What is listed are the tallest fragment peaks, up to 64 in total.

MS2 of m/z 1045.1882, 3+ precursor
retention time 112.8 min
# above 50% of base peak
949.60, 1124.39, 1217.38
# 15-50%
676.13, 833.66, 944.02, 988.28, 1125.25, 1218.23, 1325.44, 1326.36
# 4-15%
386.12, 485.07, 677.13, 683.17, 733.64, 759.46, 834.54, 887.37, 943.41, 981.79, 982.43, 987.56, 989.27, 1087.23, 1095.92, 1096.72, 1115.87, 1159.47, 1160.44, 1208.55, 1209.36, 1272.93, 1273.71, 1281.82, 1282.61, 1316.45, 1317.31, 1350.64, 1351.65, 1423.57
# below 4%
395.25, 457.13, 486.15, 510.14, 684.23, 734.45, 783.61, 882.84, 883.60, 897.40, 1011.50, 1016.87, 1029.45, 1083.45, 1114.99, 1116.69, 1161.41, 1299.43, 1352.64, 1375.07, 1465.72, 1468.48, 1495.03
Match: (+42.01)-MDPVSEWGNTPLVTVDPEIHDLIEKEK, 0.99
Modified residues: acetylation on the N-terminus; Cleavages seen: 15 of 26; Stretches of unproven order: P3-V4, N9-T10, P11-L12, T14-V15, P17-E18, H20-D21, L22-K27
Matched peaks: 457.13 [a4] | 485.07 [b4] | 486.15 [b4 isotope] | 676.13 [y11^2+] | 683.17 [b6-H2O] | 684.23 [b6-H2O isotope] | 733.64 [y12^2+] | 759.46 [y6] | 833.66 [y14^2+] | 882.84 [y15^2+] | 887.37 [b7] | 943.41 [y25-H2O^3+ or y25-NH3^3+] | 944.02 [b8] | 949.60 [y25^3+] | 987.56 [y26^3+] | 988.28 [y17^2+] | 1011.50 [y8] | 1095.92 [y19^2+] | 1114.99 [y20-H2O^2+] | 1124.39 [y9] | 1125.25 [y9 isotope] | 1159.47 [b10] | 1160.44 [b10 isotope] | 1208.55 [y21-NH3^2+ or y21-H2O^2+] | 1217.38 [y21^2+] | 1281.82 [y22^2+] | 1325.44 [y23^2+] | 1350.64 [y11] | 1351.65 [y11 isotope] | 1465.72 [y12] | 1468.48 [b13]

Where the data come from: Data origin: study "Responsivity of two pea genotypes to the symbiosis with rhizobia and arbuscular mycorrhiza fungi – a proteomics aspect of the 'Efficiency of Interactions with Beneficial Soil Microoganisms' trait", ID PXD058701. Sample source (organism): Lathyrus oleraceus. Sample details: strain: k-3358 (low responsive); material: root; treatment: non-inoculated control; time: 4 weeks growth; medium: non-sterile soil. The digesting enzyme was trypsin. MS2 spectra: CID, acquired on LTQ Orbitrap. Fragment m/z values are accurate only to about 0.5.